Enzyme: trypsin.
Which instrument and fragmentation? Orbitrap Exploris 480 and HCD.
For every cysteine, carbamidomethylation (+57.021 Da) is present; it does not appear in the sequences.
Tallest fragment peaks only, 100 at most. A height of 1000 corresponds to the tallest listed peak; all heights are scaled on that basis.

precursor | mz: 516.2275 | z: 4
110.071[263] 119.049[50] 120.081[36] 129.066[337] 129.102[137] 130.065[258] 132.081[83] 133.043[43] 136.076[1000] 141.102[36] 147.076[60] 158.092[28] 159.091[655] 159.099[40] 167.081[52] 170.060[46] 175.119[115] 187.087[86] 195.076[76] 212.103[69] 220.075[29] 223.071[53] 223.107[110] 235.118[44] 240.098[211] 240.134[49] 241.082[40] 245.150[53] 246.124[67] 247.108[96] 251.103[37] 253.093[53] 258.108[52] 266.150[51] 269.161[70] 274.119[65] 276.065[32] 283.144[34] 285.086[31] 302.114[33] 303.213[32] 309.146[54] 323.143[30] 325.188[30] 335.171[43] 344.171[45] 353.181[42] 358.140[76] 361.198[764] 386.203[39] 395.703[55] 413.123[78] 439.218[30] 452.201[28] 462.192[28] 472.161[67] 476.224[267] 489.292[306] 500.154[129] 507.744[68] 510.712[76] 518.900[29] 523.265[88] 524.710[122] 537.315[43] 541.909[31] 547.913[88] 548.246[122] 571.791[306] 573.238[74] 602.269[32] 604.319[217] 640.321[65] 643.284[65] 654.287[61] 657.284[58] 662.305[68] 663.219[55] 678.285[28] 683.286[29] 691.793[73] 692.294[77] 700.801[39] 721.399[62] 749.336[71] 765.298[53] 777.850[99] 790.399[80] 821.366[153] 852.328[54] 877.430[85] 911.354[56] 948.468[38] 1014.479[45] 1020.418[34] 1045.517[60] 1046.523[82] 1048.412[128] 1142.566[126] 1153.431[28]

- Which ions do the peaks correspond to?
  y2 +RK 303.213
y3 +W 489.292
y3++ 245.150
y4 +D 604.319
y5 +W 790.399
y5++ 395.703
y6 +S 877.430
y6++ 439.218
y7 +A 948.468
y8 +P 1045.517
y8++ 523.265
y9 +P 1142.566
y9++ 571.791
y10++ +H 640.321
y12++ +CD 777.850
y12+++ 518.900
y13++ +S 821.366
y13+++ 547.913
y14+++ +Y 602.269
b2 +EQ 258.108
y1-H2O 129.102
b2-H2O 240.098
b2-NH3 241.082
internal-YS-CO 223.107
internal-HP 235.118
internal-SW-CO 246.124
internal-YS 251.103
internal-DH 253.093
internal-PPA 266.150
internal-SW 274.119
internal-CD 276.065
internal-WD 302.114
internal-PPAS 353.181
internal-CDH 413.123
internal-SCDH 500.154
internal-PPASWD 654.287
imm. H 110.071
imm. C(cam) 133.043
imm. Y 136.076
imm. W 159.091
y13+++ isotope 548.246

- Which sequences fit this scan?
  {"EQYSCDHPPASWDWRK": "99%"}

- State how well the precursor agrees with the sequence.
  Calculated m/z 516.2273 implies an error of +0.5 ppm.

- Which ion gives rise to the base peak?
  The ion at m/z 136.076 is imm. Y, corresponding to the immonium ion of tyrosine.